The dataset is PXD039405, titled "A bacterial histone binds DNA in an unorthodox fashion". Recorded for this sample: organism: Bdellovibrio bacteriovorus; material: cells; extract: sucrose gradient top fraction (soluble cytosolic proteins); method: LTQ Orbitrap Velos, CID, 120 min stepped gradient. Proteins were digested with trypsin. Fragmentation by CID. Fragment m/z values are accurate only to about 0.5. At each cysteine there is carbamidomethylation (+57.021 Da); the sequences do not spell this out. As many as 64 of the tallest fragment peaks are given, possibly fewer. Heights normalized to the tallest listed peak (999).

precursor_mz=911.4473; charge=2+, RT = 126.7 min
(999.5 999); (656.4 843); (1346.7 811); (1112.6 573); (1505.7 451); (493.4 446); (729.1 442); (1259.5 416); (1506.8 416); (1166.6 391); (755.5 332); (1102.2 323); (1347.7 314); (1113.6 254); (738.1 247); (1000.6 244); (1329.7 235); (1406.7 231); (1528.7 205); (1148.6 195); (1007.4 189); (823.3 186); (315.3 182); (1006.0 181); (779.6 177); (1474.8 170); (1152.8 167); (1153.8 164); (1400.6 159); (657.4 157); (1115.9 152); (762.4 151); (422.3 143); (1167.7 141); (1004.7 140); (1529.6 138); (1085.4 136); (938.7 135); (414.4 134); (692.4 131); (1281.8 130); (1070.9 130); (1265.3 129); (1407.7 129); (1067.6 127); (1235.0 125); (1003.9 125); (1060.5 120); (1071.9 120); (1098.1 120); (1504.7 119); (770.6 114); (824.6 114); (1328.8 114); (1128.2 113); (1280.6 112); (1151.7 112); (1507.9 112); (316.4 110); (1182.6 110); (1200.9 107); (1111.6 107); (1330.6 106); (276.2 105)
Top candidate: SLFQSM(+15.99)IDEVYAQFK
Confidence: high, 99%
Modified residues: oxidation on M6
Molecular formula: C83H124N18O26S
Bonds covered: 10 of 14
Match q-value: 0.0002
From protein: Signal peptide peptidase SppA (B9G79_13295, A0A1Z3NAH7)
Residues: 183-197
Species: Bdellovibrio bacteriovorus
Order taken from the database: S1-F3, D8-E9, F14-K15
Interpreted peaks: 276.2: y2-H2O+ | 422.3: y3+ | 493.4: y4+ | 656.4: y5+ | 657.4: y5+ isotope | 692.4: b6-H2O+ | 729.1: y12-H2O++ | 738.1: y12++ | 755.5: y6+ | 823.3: b7+ | 999.5: y8+ | 1000.6: y8+ isotope | 1067.6: b9+ | 1112.6: y9+ | 1113.6: y9+ isotope | 1148.6: b10-H2O+ | 1166.6: b10+ | 1167.7: b10+ isotope | 1259.5: y10+ | 1329.7: b11+ | 1330.6: b11+ isotope | 1346.7: y11+ | 1347.7: y11+ isotope | 1400.6: b12+ | 1474.8: y12+ | 1528.7: b13+ | 1529.6: b13+ isotope